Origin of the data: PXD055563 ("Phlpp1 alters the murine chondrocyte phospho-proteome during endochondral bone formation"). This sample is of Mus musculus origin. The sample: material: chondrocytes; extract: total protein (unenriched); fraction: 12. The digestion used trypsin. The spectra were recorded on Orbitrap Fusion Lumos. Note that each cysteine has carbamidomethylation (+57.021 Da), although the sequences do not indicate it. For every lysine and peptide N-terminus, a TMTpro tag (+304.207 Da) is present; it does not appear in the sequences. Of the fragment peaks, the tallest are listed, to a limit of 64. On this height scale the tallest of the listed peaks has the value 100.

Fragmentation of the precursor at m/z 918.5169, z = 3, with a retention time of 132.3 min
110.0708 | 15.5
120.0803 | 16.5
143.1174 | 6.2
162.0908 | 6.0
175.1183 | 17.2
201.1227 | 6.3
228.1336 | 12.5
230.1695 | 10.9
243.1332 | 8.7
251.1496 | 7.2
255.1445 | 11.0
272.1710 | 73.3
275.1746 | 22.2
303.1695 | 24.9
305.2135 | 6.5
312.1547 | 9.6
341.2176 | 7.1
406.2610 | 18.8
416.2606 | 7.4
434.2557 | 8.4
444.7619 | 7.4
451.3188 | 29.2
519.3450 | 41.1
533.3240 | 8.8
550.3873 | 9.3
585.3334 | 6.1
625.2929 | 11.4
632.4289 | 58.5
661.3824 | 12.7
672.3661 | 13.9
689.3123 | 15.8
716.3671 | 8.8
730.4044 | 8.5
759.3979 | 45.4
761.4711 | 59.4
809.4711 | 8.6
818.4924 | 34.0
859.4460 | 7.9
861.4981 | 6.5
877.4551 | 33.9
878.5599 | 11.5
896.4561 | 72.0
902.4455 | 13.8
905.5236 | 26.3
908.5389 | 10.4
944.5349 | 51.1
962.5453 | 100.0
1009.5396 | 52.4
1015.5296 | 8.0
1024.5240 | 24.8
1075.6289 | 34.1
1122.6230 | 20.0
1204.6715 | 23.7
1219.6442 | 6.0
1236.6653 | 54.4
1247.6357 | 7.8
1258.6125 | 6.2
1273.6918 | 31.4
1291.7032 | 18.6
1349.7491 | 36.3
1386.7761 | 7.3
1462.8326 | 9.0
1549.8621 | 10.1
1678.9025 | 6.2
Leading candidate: TLLEGSGLESIINIIHSSLAEPR (99%)
Mods: only the fixed ones; Monoisotopic mass: 2752.5295 Da; Error: -0.2 ppm; Explained intensity: 73%; Bond coverage: 20 of 22; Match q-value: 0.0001; Protein match: Fatty acid synthase (Fasn, P19096); Organism: Mus musculus; Measured neutral mass: 2752.529 Da
Fragment annotation: 962.55 [b7+], 272.17 [y2+], 896.46 [y8+], 761.47 [b4+], 632.43 [b3+], 1236.67 [y11+], 1009.54 [y9+], 944.53 [b7-H2O+], 759.40 [y7+], 519.35 [b2+], 1349.75 [y12+], 1075.63 [b8+], 818.49 [b5+], 1273.69 [b10-H2O+], 905.52 [b6+], 1204.67 [b9+], 1122.62 [y10+], 406.26 [b1+], 1291.70 [b10+], 175.12 [y1+], 110.07 [imm(H)], 672.37 [y6+], 228.13 [int IN], 255.14 [y2-NH3+], 1549.86 [y14+], 1462.83 [y13+], 243.13 [int LE], 1386.78 [b11-H2O+], 251.15 [int IH], 341.22 [int IIN], 305.21 [whole tag], 201.12 [int SI], 1678.90 [y15+], 585.33 [y5+], 1219.64 [y11-NH3+]
Further peaks fit a co-eluting peptide: EVQSEFIEVMNEIWANDQIR [z=3] - 416.26 [y3+], 533.32 [b2+], 661.38 [b3+], 716.37 [y6+], 877.46 [b5+], 902.45 [y7+], 1015.53 [y8+], 1024.52 [b6+], 1258.61 [y10+]